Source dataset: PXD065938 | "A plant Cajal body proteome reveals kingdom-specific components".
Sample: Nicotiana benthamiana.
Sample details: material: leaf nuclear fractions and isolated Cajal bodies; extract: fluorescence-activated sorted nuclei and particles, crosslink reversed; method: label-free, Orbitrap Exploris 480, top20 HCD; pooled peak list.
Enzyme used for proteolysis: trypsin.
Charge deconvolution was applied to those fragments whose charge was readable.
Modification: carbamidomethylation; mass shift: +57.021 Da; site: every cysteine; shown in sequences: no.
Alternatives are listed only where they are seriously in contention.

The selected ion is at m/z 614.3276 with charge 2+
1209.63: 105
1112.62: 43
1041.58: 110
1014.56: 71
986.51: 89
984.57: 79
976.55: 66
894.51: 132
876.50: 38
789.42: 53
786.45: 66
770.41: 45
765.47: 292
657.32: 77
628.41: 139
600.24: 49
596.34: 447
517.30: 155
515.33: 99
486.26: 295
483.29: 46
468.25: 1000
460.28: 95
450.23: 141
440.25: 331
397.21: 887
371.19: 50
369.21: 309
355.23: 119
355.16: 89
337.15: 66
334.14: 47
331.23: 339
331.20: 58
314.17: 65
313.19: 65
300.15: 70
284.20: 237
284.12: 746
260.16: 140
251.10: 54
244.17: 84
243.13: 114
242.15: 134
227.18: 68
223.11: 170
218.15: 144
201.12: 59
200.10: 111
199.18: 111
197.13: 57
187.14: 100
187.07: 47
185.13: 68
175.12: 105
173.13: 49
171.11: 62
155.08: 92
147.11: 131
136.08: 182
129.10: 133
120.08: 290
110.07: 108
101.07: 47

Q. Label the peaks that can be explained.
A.
y_1	175.12
y_4	515.33
y_5	628.41
y_6	765.47
y_7	894.51
y_8	1041.58
y_9	1112.62
b_2	187.07
b_3	334.14
b_5	600.24
y_7-H2O	876.50
immonium H	110.07
immonium F	120.08

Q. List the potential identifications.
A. DAFEHLINIR
Estimated confidence: 99%
Other candidates: none

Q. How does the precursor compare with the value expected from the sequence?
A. Error -0.1 ppm vs. calculated m/z 614.3277.

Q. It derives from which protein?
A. Cullin-4 (LOC104211991, A0A1U7VB00, Nicotiana sylvestris), residues 453 to 462 (shared; other genes: 1).

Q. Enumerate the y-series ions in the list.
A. y1, y4, y5, y6, y7, y8 and y9.

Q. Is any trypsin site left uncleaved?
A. The peptide contains none.